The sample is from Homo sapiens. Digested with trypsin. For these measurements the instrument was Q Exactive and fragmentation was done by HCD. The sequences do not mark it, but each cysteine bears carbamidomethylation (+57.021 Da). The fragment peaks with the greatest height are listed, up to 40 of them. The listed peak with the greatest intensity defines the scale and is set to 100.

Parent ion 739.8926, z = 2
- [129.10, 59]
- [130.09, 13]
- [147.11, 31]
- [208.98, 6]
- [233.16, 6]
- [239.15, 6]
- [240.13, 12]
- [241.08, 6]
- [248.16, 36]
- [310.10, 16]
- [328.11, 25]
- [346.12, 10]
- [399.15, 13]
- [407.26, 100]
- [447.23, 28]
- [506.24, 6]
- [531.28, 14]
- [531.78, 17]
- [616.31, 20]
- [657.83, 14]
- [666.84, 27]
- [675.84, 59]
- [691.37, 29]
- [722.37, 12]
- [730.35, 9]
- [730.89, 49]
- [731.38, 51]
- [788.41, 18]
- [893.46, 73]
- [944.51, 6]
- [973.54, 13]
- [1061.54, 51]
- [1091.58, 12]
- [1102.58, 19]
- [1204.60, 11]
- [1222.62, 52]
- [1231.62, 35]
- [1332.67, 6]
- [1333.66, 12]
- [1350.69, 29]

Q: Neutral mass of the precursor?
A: Neutral mass = 2 × (m/z − 1.00728) = 1477.771 Da.

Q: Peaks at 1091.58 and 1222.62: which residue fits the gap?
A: Observed 131.04, residue mass 131.04, matched to methionine (M).

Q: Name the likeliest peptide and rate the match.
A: KQMFRPGKEETK (99%)

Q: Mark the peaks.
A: 675.84 -> y11++, 129.10 -> y1-H2O, 1222.62 -> y10, 731.38 -> p-NH3++, 730.89 -> p-H2O++, 248.16 -> y2, 1231.62 -> b10, 147.11 -> y1, 1350.69 -> y11, 691.37 -> b5, 666.84 -> b11++, 616.31 -> b10++, 1102.58 -> b9, 657.83 -> b11-H2O++, 973.54 -> b8, 130.09 -> y1-NH3, 240.13 -> b2-NH3, 1091.58 -> y9, 1333.66 -> y11-NH3, 506.24 -> y4, 239.15 -> b2-H2O, 944.51 -> y8, 1332.67 -> b11

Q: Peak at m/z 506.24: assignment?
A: Ion: y4. m/z: 506.24. Corresponds to the last 4 residues (EETK), charge 1+.

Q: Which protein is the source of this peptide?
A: Synaptopodin 2-like protein (SYNPO2L, Q9H987), residues 634 to 645.

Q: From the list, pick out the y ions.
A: y1, y2, y4, y8, y9, y10 and y11.

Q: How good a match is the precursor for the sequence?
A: The theoretical m/z is 739.8928, which gives an error of -0.3 ppm.